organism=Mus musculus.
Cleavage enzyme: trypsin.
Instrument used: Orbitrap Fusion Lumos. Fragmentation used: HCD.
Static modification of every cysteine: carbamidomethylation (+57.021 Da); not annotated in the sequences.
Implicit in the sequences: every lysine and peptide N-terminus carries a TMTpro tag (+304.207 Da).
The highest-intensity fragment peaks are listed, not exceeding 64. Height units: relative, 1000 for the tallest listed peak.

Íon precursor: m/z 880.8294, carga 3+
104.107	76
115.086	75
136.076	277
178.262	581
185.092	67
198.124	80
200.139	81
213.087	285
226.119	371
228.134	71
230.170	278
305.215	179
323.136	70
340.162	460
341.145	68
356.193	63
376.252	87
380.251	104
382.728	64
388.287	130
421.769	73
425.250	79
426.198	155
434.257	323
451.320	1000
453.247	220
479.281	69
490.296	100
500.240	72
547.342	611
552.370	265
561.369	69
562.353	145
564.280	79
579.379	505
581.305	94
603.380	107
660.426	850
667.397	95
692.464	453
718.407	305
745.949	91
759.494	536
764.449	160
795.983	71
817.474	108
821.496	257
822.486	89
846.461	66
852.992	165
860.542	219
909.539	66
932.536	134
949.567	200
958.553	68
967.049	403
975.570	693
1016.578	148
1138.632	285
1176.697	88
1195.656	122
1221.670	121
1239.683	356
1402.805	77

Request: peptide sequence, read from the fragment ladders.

Charge 3+ and m/z 880.8294 put the neutral mass of the precursor at 2639.466 Da.

Take water plus a proton (19.018) as the start and read the y series from the C-terminus:
y1 451.320: +432.302 = K(+304.21)
y2 579.379: +128.059 = Q
y3 692.464: +113.085 = L/I
y5 949.567: +257.103 = a gap, perhaps A + W, or C(+57.02) + P, or E + Q
y7 1176.697: +227.130 = a gap, perhaps A + R, or L/I + N, or Q + V
Delta mass, final y ion to intact peptide (MH+): 1463.78 = a stretch of undetermined residues

b ladder from the N-terminus, baseline proton = 1.007:
b1 434.257: +433.250 = E with the terminal +304.21
b2 547.342: +113.085 = L/I
b3 660.426: +113.084 = L/I
b4 759.494: +99.068 = V
b5 860.542: +101.048 = T
b6 975.570: +115.028 = D
b7 1138.632: +163.062 = Y
b8 1239.683: +101.051 = T

Joining the ladders at b 1239.683 and y 1176.697: 225.10 = a gap, perhaps P + Q

Reading, N- to C-terminus: ELLVTDYT[225.10 Da][227.130 Da][257.103 Da]LQK (unresolved stretches are given as masses). Read L as L or I.

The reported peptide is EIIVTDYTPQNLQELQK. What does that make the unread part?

PQ accounts for the 225.10 gap (calc. 225.111).
NL accounts for the 227.130 gap (calc. 227.127).
QE accounts for the 257.103 gap (calc. 257.101).
Peptide mass: 2639.467 Da (calculated).

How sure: 99%
Assignments:
imm(Y)	136.076
int. PQ-CO	198.124
int. NL-CO	200.139
int. PQ	226.119
int. NL	228.134
whole tag	305.215
int. PQN	340.162
int. QNL	356.193
b1+	434.257
y1+	451.320
int. PQNL	453.247
b2+	547.342
y2-H2O+	561.369
y2-NH3+	562.353
y2+	579.379
int. PQNLQ	581.305
b3+	660.426
y3+	692.464
b4+	759.494
b5+	860.542
y5-NH3+	932.536
y5+	949.567
b6+	975.570
b7+	1138.632
y7+	1176.697
b8-H2O+	1221.670
b8+	1239.683